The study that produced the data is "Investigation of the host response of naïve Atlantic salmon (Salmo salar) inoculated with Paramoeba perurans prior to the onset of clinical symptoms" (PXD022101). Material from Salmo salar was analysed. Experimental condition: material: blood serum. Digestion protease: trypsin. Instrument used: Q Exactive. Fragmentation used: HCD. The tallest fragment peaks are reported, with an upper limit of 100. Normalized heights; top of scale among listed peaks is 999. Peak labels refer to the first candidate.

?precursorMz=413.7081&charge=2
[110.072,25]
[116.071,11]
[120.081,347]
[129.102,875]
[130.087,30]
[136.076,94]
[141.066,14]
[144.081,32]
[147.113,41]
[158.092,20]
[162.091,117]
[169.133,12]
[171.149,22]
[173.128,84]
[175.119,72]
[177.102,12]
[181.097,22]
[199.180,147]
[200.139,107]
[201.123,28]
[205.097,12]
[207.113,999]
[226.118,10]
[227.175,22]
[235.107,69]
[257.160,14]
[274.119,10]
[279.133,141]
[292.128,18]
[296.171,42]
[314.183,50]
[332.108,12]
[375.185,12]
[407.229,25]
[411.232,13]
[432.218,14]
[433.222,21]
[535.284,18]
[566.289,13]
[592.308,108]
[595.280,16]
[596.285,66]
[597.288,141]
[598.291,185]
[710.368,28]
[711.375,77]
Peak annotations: -
ID: unidentified
Measured neutral mass: 825.402 Da